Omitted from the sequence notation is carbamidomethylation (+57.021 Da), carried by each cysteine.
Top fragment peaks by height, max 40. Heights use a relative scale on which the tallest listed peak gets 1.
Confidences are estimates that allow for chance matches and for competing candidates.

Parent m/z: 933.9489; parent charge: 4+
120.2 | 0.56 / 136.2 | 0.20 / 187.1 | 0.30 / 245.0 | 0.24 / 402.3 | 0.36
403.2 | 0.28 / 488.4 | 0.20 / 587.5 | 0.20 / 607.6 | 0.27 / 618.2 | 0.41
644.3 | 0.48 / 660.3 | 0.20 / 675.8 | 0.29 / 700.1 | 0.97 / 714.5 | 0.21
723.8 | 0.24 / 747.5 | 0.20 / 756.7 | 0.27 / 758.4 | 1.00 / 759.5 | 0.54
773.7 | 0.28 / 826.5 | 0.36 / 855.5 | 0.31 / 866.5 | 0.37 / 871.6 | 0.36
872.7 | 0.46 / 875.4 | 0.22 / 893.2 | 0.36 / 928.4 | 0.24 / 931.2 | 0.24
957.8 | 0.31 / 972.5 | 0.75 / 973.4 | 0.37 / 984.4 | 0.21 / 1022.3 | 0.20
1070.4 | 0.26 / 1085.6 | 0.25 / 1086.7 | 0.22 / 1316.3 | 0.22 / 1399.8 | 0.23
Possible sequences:
* LGEADEIAHAVEYLASDEAGFVN[Deamidated]GSTLTINGGQHFV	very low
* LGEADEIAHAVEYLASDEAGFVNGSTLTIN[Deamidated]GGQHFV	very low
Observed mass: 3731.766 Da
Annotation (first sequence):
immonium F	120.2
immonium Y	136.2
y3	402.3
y5	587.5
b12^2	618.2
y6	644.3
b13^2	700.1
b14-H2O^2	747.5
b14^2	756.7
y7	758.4
y7 13C	759.5
y8	871.6
b17^2	893.2
b18^2	957.8
y9	972.5
y9 13C	973.4
y10	1085.6

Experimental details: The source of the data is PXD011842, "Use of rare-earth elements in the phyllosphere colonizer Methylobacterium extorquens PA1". This one is from Methylorubrum extorquens PA1. Sample conditions: strain: PA1; material: bacterial cells. The protease here was trypsin. The instrument in this experiment was Orbitrap Fusion; ions were fragmented by HCD. MS2 resolution: low (0.5 m/z tolerance).